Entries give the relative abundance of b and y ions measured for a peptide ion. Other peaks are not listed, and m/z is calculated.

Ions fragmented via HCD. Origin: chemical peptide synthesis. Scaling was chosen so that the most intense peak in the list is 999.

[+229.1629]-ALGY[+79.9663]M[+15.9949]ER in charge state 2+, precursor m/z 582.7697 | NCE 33
175.12 999 y1
301.21 509 b1
304.16 90 y2
414.29 290 b2
471.31 140 b3
714.34 330 b4
751.25 120 y5
861.38 130 b5
864.33 170 y6
990.42 270 b6

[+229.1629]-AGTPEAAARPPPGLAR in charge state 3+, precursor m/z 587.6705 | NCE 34
175.12 410 y1
246.16 20 y2
301.21 80 b1
305.69 70 y6^2
354.21 260 y7^2
358.23 30 b2
432.26 30 y8^2
459.28 250 b3
467.78 20 y9^2
513.31 70 y5
527.80 999 b9^2
538.82 819 y11^2
576.32 50 b10^2
610.37 120 y6
651.87 150 y13^2
673.37 20 b12^2
685.37 509 b5
701.89 280 b13^2
702.39 240 y14^2
707.42 999 y7
730.90 170 y15^2
756.41 180 b6
758.43 350 b14^2
793.95 400 b15^2
827.45 120 b7
898.48 90 b8

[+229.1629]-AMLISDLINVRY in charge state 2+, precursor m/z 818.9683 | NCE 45
182.08 10 y1
301.21 999 b1
338.18 120 y2
432.25 869 b2
437.25 90 y3
545.33 699 b3
551.29 50 y4
658.42 210 b4
664.38 30 y5
728.43 10 b11^2
745.45 50 b5
777.46 260 y6
860.47 649 b6
892.49 20 y7
973.56 100 b7
979.52 20 y8
1092.60 30 y9
1205.69 10 y10

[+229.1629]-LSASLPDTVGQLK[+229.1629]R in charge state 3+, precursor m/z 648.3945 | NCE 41
175.12 410 y1
266.69 20 y2^2
323.23 30 y3^2
343.25 410 b1
387.26 20 y4^2
415.77 60 y5^2
430.29 340 b2
465.31 50 y6^2
501.32 400 b3
515.83 619 y7^2
532.38 40 y2
573.35 20 y8^2
588.36 999 b4
621.87 290 y9^2
645.46 40 y3
678.41 50 y10^2
701.44 579 b5
721.93 40 y11^2
757.45 60 y12^2
773.52 50 y4
800.96 80 y13^2
830.54 210 y5
913.52 240 b7
929.61 60 y6
1014.57 80 b8
1030.66 180 y7
1113.64 20 b9
1145.68 50 y8
1170.66 10 b10
1242.74 360 y9
1298.72 10 b11
1355.82 20 y10
1442.85 30 y11
1600.92 10 y13

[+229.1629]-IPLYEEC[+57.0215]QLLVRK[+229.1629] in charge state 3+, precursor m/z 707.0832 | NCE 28
343.25 440 b1
376.28 70 y1
532.38 20 y2
553.39 30 b3
573.35 60 y7^2
631.45 10 y3
637.88 60 y8^2
702.40 30 y9^2
716.45 30 b4
744.53 20 y4
783.93 90 y10^2
845.50 40 b5
857.61 10 y5
872.49 10 b12^2
889.00 999 y12^2
974.54 50 b6
1145.70 10 y7
1262.63 10 b8
1274.75 10 y8
1403.79 20 y9
1566.85 20 y10

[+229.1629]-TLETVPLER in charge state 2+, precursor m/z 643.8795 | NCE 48
175.12 999 y1
304.16 100 y2
331.22 470 b1
417.25 20 y3
444.30 280 b2
514.30 230 y4
573.34 549 b3
613.37 40 y5
674.39 350 b4
714.41 60 y6
773.46 70 b5
843.46 10 y7
956.54 10 y8

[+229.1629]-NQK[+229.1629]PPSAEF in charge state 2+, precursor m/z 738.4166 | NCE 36
166.09 20 y1
344.21 180 b1
463.79 130 b4^2
472.27 230 b2
550.25 100 y5
555.84 360 b6^2
591.36 280 b7^2
647.30 999 y6
655.88 450 b8^2
829.53 310 b3
1004.56 120 y7
1110.67 20 b6
1132.62 40 y8

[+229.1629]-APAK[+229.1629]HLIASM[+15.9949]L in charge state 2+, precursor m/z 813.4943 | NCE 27
279.14 40 y2
301.21 410 b1
366.17 30 y3
437.21 30 y4
469.30 40 b3
482.31 140 b5^2
538.85 450 b6^2
550.29 20 y5
595.39 999 b7^2
630.91 749 b8^2
663.39 300 y10^2
674.43 430 b9^2
747.95 460 b10^2
800.43 80 y7
826.56 80 b4
963.61 40 b5
1076.70 40 b6
1189.78 40 b7
1325.78 180 y10

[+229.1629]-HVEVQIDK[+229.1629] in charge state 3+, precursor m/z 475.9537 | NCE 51
184.12 80 b1^2
233.65 20 b2^2
298.17 40 b3^2
367.23 999 b1
376.28 260 y1
466.30 270 b2
491.30 180 y2
595.34 250 b3
604.39 40 y3
694.41 10 b4

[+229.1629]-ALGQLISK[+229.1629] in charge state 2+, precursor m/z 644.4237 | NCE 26
301.21 859 b1
376.28 529 y1
414.29 919 b2
463.31 999 y2
471.31 290 b3
576.39 809 y3
599.37 559 b4
689.48 500 y4
712.46 709 b5
817.53 200 y5
825.54 719 b6
874.56 799 y6
912.57 240 b7
987.64 470 y7